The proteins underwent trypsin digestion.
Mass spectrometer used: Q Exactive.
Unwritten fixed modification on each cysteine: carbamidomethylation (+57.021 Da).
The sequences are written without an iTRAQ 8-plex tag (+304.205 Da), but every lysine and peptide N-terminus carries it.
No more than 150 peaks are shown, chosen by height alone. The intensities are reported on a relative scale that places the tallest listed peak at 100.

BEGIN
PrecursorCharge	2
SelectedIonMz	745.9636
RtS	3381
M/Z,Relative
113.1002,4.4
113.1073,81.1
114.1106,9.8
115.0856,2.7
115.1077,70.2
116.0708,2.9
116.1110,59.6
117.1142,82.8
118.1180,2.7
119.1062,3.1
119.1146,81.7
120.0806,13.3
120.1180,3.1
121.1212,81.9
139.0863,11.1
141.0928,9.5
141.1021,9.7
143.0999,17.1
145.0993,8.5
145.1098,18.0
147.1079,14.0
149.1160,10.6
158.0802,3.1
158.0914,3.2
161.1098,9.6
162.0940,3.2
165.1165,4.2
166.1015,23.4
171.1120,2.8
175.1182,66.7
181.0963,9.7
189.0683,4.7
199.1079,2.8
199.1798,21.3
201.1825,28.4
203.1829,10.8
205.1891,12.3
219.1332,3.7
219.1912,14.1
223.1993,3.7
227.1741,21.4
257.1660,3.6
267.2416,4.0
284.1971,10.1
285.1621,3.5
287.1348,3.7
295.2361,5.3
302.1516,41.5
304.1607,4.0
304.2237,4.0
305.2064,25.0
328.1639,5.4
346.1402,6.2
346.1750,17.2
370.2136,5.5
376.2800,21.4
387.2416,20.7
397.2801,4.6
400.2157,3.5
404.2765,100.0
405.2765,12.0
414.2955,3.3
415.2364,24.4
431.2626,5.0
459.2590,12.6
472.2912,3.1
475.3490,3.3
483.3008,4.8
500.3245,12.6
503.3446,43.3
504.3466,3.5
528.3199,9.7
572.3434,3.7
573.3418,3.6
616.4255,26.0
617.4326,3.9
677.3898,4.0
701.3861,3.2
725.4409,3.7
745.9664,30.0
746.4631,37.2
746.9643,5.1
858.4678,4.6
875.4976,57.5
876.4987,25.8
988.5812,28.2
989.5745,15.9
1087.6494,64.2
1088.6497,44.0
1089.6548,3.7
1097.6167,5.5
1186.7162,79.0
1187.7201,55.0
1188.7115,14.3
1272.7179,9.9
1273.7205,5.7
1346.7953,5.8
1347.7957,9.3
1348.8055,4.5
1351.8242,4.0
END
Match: VVLPTFILER - 99%
Mods: only the fixed ones
Elemental formula: C64[13C]7H119N16[15N]O17
Calculated monoisotopic mass: 1489.9175 Da
Precursor mass error: -3.3 ppm
Backbone bonds with an ion: 6 of 9
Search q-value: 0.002
Observed mass: 1489.913 Da
Assignments: b1 404.2765, reporter ion 117.1142, reporter ion 121.1212, reporter ion 119.1146, reporter ion 113.1073, reporter ion 115.1077, y1 175.1182, y9 1087.6494, reporter ion 116.1110, y7 875.4976, y9 13C 1088.6497, b2 503.3446, precursor++ 13C 746.4631, precursor++ 745.9664, y8 988.5812, b3 616.4255, y7 13C 876.4987, int(IL) 227.1741, a1 376.2800, int(IL-CO) 199.1798, int(PTF) 346.1750, int(LPTF) 459.2590, b1 13C 405.2765, reporter ion 114.1106, int(PT-H2O) 181.0963, int(PTF-H2O) 328.1639, precursor++ 13C2 746.9643, y7-NH3 858.4678, y2 304.1607, y5 677.3898, b3 13C 617.4326, y2-NH3 287.1348, y9 13C2 1089.6548, int(PTFIL) 572.3434, y3-NH3 400.2157, b2 13C 504.3466, a2 475.3490, y1-NH3 158.0914, int(PTFILE) 701.3861, reporter ion 119.1062, reporter ion 120.1180, int(PT) 199.1079, int(PT-CO) 171.1120, reporter ion 118.1180